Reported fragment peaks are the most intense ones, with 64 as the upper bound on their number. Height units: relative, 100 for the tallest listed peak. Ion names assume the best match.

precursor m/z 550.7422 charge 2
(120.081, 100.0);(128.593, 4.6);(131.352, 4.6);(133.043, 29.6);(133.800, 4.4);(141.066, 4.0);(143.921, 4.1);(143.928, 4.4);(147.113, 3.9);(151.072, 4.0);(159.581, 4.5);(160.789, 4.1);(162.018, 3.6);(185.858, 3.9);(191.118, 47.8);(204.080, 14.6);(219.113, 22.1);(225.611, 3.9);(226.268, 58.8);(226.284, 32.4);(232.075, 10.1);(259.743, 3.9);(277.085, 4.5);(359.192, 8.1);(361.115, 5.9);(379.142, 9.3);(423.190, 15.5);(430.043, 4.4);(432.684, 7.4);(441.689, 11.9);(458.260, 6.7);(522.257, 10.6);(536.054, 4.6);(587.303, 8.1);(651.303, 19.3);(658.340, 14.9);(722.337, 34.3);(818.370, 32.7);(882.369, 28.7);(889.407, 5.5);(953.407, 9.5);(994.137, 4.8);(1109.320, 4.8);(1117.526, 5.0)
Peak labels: 147.113 is y(1) +K, 423.190 is y(3) +M(+15.99)E, 522.257 is y(4) +V, 651.303 is y(5) +E, 722.337 is y(6) +A, 882.369 is y(7) +C(+57.02), 441.689 is y(7)++, 953.407 is y(8) +A, 219.113 is b(2) +FA, 379.142 is b(3) +C(+57.02), 359.192 is y(3)-CH4SO, 458.260 is y(4)-CH4SO, 587.303 is y(5)-CH4SO, 658.340 is y(6)-CH4SO, 818.370 is y(7)-CH4SO, 432.684 is y(7)-H2O++, 889.407 is y(8)-CH4SO, 191.118 is a(2), 204.080 is internal-AC(+57.02)-CO, 232.075 is internal-AC(+57.02), 277.085 is internal-M(+15.99)E, 361.115 is internal-C(+57.02)AE, 120.081 is F immonium, 133.043 is C(cam) immonium
Sequence: FAC(+57.02)AEVM(+15.99)EK [99%]
Monoisotopic mass: 1099.4678 Da; Explained intensity: 73%; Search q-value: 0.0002; Order not fixed by the main ion series: M7-E8

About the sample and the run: Organisms in this study: Synechocystis sp. PCC 6803 and Chlamydomonas reinhardtii. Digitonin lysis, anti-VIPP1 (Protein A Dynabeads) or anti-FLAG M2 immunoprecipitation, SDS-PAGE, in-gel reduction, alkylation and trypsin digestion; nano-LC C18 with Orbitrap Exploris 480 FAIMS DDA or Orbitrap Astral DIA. Conditions of this sample: extract: co-immunoprecipitation eluate, in-gel trypsin digest. Peptides were generated by digestion with trypsin. Fragmentation was carried out by HCD.